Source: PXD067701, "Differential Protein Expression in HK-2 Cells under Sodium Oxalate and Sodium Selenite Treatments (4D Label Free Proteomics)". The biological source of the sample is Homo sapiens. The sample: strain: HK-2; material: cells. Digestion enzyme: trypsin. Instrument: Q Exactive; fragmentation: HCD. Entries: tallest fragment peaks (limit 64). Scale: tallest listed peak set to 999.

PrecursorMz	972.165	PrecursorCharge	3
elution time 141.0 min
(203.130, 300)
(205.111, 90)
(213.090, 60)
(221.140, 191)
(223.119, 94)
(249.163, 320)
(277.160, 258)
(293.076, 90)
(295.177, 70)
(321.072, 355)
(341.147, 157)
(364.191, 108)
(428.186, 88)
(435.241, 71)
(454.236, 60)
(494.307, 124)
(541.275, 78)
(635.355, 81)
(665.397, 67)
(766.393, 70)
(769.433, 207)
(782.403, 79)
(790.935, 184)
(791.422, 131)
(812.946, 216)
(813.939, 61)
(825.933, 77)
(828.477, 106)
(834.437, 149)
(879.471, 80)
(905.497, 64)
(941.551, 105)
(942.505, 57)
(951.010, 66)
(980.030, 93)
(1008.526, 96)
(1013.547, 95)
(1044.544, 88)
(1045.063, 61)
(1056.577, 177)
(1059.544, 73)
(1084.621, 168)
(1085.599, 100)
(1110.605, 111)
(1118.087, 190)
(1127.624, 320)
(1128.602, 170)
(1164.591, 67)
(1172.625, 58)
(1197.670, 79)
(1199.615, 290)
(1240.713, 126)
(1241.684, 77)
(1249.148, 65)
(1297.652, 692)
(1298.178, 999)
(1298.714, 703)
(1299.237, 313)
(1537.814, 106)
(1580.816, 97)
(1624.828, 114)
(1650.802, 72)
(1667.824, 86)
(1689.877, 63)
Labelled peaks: 435.241 is y3 +PYR | 635.355 is y5 +SL | 766.393 is y6 +M | 879.471 is y7 +L | 1008.526 is y8 +E | 1164.591 is y10 +GV | 1689.877 is y15 | 980.030 is y17²⁺ +LR | 1044.544 is y18²⁺ +E | 1118.087 is y19²⁺ +F | 1199.615 is y20²⁺ +Y | 1249.148 is y21²⁺ +V | 321.072 is b2 +C[+57.0215]C[+57.0215] | 293.076 is a2
Best candidate: C[+57.0215]C[+57.0215]PVYFELRPVVETGVELMSLPYR - 99%
Modifications: carbamidomethylation on C1 and carbamidomethylation on C2 | Calculated monoisotopic mass: 2913.4227 Da | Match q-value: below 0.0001 | From protein: Chromatin assembly factor 1 subunit B (CHAF1B, Q13112) | Protein positions: 293-316 | Species: Homo sapiens | Residues whose order the peaks leave open: L8-R9, P10-T14, G15-V16, S20-L21, P22-R24